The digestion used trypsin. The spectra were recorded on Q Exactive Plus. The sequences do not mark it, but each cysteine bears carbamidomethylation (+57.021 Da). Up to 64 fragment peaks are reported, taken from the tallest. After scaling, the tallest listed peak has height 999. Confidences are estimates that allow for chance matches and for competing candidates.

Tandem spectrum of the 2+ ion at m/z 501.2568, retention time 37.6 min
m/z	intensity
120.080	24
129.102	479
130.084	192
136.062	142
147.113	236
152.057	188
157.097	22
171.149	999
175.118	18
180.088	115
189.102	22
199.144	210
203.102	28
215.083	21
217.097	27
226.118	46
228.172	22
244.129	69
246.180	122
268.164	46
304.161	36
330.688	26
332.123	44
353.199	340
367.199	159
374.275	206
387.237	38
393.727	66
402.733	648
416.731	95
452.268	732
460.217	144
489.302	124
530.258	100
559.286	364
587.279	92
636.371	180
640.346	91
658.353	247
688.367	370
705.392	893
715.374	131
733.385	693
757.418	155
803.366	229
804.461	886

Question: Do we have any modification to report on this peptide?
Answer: Yes. To be listed: phosphorylation on S3.

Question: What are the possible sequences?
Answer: VVS[+79.9663]FDKVK (confidence 99%)

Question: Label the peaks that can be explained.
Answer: {"immonium F": 120.080, "y1-18": 129.102, "y1-17": 130.084, "y1": 147.113, "a2": 171.149, "b2": 199.144, "y2-18": 228.172, "internal DK": 244.129, "y2": 246.180, "b3-98": 268.164, "y6-98^2+": 353.199, "y3": 374.275, "y7-98^2+": 402.733, "p-98^2+": 452.268, "y4": 489.302, "b5-98": 530.258, "y5": 636.371, "b6-98": 658.353, "y6-98": 705.392, "b7-98": 757.418, "y6": 803.366, "y7-98": 804.461}

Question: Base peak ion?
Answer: Identity of m/z 171.149: a2 - the first 2 residues (VV), charge 1+, minus CO.

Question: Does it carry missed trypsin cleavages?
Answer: The peptide has 1, after K6.